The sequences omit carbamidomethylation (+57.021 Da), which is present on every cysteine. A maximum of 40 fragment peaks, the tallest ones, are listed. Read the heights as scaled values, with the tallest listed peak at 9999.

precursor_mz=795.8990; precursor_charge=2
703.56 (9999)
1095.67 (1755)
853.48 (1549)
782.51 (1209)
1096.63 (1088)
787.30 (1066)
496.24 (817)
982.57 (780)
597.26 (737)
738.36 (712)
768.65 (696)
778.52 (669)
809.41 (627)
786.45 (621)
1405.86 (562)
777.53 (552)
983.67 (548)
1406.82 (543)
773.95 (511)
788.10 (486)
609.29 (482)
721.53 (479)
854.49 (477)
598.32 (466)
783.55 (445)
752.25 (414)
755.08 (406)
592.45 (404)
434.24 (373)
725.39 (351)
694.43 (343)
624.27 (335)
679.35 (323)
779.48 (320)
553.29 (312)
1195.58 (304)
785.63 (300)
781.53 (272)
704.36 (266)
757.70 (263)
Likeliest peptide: GQPGGVLEAGQYTTGR
Probability correct: 99%
Modified residues: none
Mass error: +2.3 ppm
Explained intensity: 72%
Stretches of unproven order: G1-Q2, P3-V6, T13-R16
Marked peaks: 434.24: y4; 597.26: y5; 725.39: y6; 782.51: y7; 853.48: y8; 982.57: y9; 1095.67: y10; 1405.86: y14; 703.56: y14++; 496.24: b6; 609.29: b7; 738.36: b8; 809.41: b9; 592.45: b7-NH3; 781.53: a9; 783.55: y7 13C; 854.49: y8 13C; 983.67: y9 13C; 1096.63: y10 13C; 1406.82: y14 13C

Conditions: The sample under study is from Cutibacterium granulosum DSM 20700. Digestion protease: trypsin. These are CID spectra acquired on Orbitrap Fusion Lumos. Fragments were measured at unit resolution, so match them within 0.5 m/z.